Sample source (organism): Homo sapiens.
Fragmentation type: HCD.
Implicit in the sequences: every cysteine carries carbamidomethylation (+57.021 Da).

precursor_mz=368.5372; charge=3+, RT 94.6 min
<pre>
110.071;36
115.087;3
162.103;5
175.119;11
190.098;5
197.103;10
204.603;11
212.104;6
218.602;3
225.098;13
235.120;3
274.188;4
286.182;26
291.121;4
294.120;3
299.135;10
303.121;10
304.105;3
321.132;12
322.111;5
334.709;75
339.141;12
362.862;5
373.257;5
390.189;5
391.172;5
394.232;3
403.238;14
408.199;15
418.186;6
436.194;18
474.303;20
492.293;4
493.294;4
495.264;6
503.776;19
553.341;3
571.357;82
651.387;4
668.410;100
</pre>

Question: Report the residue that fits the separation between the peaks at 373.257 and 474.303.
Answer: The gap amounts to 101.046; the matching residue is threonine (T) at residue mass 101.048.

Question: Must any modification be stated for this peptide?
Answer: No modifications to list.

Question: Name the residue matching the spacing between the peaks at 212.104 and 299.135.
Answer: The observed gap, 87.031, agrees with the residue mass of serine (S), 87.032.

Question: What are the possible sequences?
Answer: PNSHPPTVVR, 99%

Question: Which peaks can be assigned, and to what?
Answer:
- y_1+, 175.119
- y_2+, 274.188
- y_3+, 373.257
- y_4+, 474.303
- y_5+, 571.357
- y_5++, 286.182
- y_6+, 668.410
- y_6++, 334.709
- y_7++, 403.238
- y_9++, 503.776
- b_2+, 212.104
- b_3+, 299.135
- b_4+, 436.194
- b_4++, 218.602
- y_5-H2O+, 553.341
- y_6-NH3+, 651.387
- y_7-H2O++, 394.232
- y_9-NH3++, 495.264
- b_4-H2O+, 418.186
- a_4+, 408.199
- precursor-NH3+++, 362.862
- internal-SH-CO, 197.103
- internal-SH, 225.098
- internal-HP, 235.120
- internal-NSH-H2O, 321.132
- internal-NSH, 339.141
- Imm-H, 110.071